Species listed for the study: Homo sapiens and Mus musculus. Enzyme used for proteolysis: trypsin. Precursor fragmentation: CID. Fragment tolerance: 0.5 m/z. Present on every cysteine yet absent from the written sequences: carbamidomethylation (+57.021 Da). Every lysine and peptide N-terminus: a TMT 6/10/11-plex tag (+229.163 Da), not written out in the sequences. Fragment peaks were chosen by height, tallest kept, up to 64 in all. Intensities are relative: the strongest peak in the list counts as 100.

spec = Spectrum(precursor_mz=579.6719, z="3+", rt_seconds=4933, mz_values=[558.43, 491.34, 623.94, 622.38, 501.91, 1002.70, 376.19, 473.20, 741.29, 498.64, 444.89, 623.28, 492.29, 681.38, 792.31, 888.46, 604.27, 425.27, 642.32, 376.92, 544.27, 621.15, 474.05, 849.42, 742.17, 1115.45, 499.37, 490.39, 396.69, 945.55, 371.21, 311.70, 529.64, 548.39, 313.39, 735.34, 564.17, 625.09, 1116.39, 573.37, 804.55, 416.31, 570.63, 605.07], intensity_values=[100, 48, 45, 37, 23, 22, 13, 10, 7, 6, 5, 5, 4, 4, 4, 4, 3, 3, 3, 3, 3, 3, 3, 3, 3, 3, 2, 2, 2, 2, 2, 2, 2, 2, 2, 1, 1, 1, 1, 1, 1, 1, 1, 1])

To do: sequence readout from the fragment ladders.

The uncharged mass of the precursor at m/z 579.6719 (3+) is 1735.994 Da.

Here is the y series, read from the C-terminus and starting from water plus a proton (19.018):
y1 376.19: +357.17 = K(+229.16)
y2 491.34: +115.15 = D
y3 622.38: +131.04 = M
y5 792.31: +169.93 = perhaps A + V, or G + L/I (order unknown)
y6 849.42: +57.11 = G
Step from the last y ion to MH+: 887.58 = unidentified residues

b series (read from the N-terminus; start 1.007, a proton):
b? 642.32: +641.31 = unidentified residues
b? 741.29: +98.97 = V
b? 888.46: +147.17 = F
b? 945.55: +57.09 = G
b? 1002.70: +57.15 = G
b? 1115.45: +112.75 = L/I
Beyond the last b ion, up to the whole peptide (MH+, less water): 603.54 = unidentified residues

Result: <641.31>VFGGLMDK, incomplete where a mass is shown. Leu and Ile weigh the same, so both are written L.

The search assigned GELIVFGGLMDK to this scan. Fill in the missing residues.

The gap of 641.31 is [TMT6plex]-GELI, calculated 641.395.
Total: 1735.995 Da calculated, 1735.994 Da from the precursor.

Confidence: high
What each peak is: 558.43 b9++; 491.34 y2; 623.94 b10++; 622.38 y3; 501.91 b8++; 1002.70 b8; 376.19 y1; 473.20 b7++ or y2-H2O; 741.29 b5; 498.64 y7++; 444.89 b6++; 623.28 y3 13C; 492.29 y2 13C; 681.38 b11++; 792.31 y5; 888.46 b6; 604.27 y3-H2O; 425.27 y6++; 642.32 b4; 849.42 y6; 742.17 b5 13C; 1115.45 b9; 396.69 y5++; 945.55 b7; 1116.39 b9 13C; 605.07 y3-H2O 13C